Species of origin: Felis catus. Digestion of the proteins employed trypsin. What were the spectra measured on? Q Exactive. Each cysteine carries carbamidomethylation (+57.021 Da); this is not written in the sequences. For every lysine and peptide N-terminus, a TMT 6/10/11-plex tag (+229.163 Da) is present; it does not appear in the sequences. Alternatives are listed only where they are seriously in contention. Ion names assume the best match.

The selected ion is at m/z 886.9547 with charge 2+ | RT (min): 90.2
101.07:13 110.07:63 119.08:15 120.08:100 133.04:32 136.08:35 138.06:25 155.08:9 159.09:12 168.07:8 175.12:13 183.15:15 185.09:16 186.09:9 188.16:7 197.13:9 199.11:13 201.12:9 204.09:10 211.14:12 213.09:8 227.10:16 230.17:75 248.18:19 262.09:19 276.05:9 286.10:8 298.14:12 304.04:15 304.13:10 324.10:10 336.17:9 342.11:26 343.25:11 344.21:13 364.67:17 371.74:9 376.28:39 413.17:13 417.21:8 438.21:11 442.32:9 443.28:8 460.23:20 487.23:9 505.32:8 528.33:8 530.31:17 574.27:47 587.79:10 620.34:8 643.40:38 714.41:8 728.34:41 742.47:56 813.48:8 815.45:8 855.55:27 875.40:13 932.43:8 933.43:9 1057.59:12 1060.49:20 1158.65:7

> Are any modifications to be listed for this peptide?
No, none.

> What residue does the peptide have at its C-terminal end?
The residue is tyrosine (Y).

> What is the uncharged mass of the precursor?
1771.895 Da [(m/z − 1.00728) × 2].

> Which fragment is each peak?
- y2+, 342.11
- b1+, 344.21
- b2+, 443.28
- b3+, 530.31
- b4+, 643.40
- b5+, 742.47
- b6+, 855.55
- b8+, 1057.59
- b9+, 1158.65
- y2-H2O+, 324.10
- immonium C(cam), 133.04
- immonium Y, 136.08
- cleaved tag, 230.17

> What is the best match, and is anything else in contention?
NVSLVLSDTATTCY
Probability: 0.99

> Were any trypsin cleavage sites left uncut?
Count: 0.